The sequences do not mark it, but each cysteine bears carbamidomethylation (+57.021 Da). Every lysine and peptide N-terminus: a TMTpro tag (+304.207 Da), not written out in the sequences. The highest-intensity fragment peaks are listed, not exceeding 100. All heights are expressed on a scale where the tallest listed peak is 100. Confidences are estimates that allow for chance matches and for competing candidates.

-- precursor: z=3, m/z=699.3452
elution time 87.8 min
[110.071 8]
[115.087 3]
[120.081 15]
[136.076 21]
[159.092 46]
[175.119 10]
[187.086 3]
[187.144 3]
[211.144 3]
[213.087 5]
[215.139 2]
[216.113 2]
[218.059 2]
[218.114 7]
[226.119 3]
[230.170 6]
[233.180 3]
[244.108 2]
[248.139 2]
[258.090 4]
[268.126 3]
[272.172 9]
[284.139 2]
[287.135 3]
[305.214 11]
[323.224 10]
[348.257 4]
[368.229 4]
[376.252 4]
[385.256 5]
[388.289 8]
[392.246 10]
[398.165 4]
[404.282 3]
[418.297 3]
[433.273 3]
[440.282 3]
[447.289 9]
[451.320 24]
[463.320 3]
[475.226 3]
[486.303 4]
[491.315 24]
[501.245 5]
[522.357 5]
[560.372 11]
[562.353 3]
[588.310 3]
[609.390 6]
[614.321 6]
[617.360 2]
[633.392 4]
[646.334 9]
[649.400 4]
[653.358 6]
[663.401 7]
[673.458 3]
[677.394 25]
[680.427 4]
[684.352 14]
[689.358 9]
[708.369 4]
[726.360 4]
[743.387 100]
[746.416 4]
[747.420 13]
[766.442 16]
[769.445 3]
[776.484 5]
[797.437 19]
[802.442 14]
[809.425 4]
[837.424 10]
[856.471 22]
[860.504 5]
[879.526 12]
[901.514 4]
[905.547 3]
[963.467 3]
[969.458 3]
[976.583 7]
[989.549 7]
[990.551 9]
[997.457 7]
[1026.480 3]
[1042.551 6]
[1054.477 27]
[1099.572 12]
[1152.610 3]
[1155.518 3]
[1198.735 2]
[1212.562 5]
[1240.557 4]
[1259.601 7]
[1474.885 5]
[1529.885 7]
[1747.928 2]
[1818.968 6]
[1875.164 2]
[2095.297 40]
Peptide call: SVWCCGWLPCTPLR (secure, 99%)
Mods: only the fixed ones; Theoretical neutral mass: 2095.0126 Da; Precursor mass error: +0.5 ppm; Intensity explained: 45%; Bonds covered: 12 of 13; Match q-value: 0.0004; Order taken from the database: P12-L13
Identified fragments: 175.12 y(1) | 385.26 y(3) | 486.30 y(4) | 646.33 y(5) | 743.39 y(6) | 856.47 y(7) | 1042.55 y(8) | 1099.57 y(9) | 1259.60 y(10) | 392.25 b(1) | 491.32 b(2) | 677.39 b(3) | 837.42 b(4) | 997.46 b(5) | 1054.48 b(6) | 1240.56 b(7) | 368.23 y(3)-NH3 | 726.36 y(6)-NH3 | 463.32 a(2) | 649.40 a(3) | 809.43 a(4) | 969.46 a(5) | 1026.48 a(6) | 1212.56 a(7) | 211.14 internal LP | 216.11 internal GW-CO | 218.06 internal CG | 244.11 internal GW | 258.09 internal PC | 159.09 immonium W | 305.21 whole tag

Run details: Biological source: Rattus norvegicus. Digestion of the proteins employed trypsin. Measured on Q Exactive HF.